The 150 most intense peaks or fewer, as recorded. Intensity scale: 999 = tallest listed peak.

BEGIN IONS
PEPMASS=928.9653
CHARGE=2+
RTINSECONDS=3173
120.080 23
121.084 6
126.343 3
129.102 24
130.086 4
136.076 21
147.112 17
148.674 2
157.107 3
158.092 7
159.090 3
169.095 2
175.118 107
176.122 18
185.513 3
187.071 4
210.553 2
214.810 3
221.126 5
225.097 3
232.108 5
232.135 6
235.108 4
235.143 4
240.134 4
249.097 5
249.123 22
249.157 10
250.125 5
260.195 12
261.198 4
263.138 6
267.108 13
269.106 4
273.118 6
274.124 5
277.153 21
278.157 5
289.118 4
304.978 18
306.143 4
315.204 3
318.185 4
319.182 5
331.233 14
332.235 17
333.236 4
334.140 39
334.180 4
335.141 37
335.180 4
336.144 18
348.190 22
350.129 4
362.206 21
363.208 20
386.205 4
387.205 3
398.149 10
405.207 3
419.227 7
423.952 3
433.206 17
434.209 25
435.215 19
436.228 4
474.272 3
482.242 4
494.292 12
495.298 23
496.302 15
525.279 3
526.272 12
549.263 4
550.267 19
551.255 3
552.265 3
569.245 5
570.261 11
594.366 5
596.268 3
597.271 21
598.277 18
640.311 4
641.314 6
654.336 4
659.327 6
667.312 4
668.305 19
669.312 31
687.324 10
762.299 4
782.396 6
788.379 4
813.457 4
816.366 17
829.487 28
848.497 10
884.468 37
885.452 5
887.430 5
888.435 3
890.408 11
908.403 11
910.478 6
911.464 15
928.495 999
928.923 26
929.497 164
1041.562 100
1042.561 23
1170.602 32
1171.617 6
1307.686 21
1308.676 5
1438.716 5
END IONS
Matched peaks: 175.118 is y(1) +R; 829.487 is y(9); 1041.562 is y(11) +PD; 1170.602 is y(12) +E; 654.336 is y(13)++ +H; 1438.716 is y(14) +M; 277.153 is b(2) +LY; 348.190 is b(3) +A; 419.227 is b(4) +A; 550.267 is b(5) +M; 687.324 is b(6) +H; 816.366 is b(7) +E; 157.107 is y(1)-H2O; 158.092 is y(1)-NH3; 669.312 is b(6)-H2O; 249.157 is a(2); 659.327 is a(6); 235.108 is internal YA; 249.097 is internal HE-H2O; 267.108 is internal HE; 269.106 is internal MH; 306.143 is internal YAA; 398.149 is internal MHE; 136.076 is imm. Y; 176.122 is y(1) 13C; 278.157 is b(2) 13C; 1042.561 is y(11) 13C
Shortlist:
1. LYAAMHEPDGVAGVSAIR - 90%
Theoretical neutral mass: 1855.9251 Da
Mass error: -4.9 ppm
Share of listed intensity explained: 21%
Backbone bonds with an ion: 8 of 17
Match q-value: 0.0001

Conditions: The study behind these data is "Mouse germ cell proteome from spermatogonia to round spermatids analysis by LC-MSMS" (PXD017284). Sample organism: Mus musculus. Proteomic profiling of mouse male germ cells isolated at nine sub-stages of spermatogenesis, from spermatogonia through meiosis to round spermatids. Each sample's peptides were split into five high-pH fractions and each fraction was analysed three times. Cleaved with trypsin. MS2 spectra: HCD, acquired on Q Exactive HF.